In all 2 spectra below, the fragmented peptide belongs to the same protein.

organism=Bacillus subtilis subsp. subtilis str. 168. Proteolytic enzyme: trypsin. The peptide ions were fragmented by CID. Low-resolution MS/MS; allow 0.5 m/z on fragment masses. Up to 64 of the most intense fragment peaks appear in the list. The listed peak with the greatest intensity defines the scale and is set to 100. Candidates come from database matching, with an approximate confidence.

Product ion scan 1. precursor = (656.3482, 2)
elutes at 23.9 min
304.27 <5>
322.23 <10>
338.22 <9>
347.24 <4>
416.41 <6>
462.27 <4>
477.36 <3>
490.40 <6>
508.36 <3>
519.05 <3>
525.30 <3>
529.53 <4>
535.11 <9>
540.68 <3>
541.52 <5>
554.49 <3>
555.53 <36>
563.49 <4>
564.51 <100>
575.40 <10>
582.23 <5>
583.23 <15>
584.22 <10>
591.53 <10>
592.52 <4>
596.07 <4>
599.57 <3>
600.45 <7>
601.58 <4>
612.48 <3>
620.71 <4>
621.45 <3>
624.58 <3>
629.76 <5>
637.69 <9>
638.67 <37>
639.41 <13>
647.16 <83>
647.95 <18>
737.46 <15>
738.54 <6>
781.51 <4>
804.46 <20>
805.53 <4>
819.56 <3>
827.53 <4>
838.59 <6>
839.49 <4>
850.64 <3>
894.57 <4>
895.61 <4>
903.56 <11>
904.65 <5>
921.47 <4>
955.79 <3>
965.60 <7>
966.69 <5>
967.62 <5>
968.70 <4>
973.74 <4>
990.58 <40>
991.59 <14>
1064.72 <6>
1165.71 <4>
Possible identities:
1. ALHSVNDLDVTK: 99%
Peak assignments: 564.51 y10^2, 647.16 precursor-18^2, 990.58 y9, 555.53 y10-18^2, 804.46 y7, 737.46 b7, 991.59 y9+i, 903.56 y8, 575.40 y5, 322.23 b3, 965.60 b9, 490.40 b5-18, 738.54 b7+i, 1064.72 b10, 904.65 y8+i, 304.27 b3-18, 966.69 b9+i, 1165.71 b11, 462.27 y4, 805.53 y7+i, 347.24 y3, 850.64 b8, 508.36 b5

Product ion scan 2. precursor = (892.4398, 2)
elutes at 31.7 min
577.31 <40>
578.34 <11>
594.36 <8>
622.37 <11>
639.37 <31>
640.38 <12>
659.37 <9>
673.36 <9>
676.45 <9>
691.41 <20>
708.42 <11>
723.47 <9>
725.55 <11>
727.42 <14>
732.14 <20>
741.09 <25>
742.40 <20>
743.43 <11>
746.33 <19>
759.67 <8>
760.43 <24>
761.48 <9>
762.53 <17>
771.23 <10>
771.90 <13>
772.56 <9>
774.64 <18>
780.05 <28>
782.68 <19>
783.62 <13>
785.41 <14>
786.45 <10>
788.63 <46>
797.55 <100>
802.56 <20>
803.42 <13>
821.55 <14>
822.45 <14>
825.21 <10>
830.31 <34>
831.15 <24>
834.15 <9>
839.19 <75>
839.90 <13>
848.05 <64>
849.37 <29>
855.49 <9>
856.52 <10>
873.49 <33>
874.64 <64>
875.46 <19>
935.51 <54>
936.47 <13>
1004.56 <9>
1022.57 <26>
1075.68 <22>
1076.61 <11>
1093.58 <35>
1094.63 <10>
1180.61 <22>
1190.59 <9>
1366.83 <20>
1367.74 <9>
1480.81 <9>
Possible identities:
1. LEHTINNLSASGENLTA: 99%
Peak assignments: 797.55 b15^2, 848.05 b16^2, 935.51 b8, 1093.58 b10, 849.37 y9, 1022.57 b9, 1180.61 b11, 691.41 y7 or b6-17, 822.45 b7, 936.47 b8+i, 708.42 b6, 1094.63 b10+i, 1190.59 y12, 673.36 y7-18, 1480.81 b14, 1004.56 b9-18, 594.36 b5

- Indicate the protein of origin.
  Flagellin (hag, P02968).

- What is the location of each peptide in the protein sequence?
  ALHSVNDLDVTK (190-201), LEHTINNLSASGENLTA (242-258).

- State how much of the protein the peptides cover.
  29 of 304 residues, which is 10%.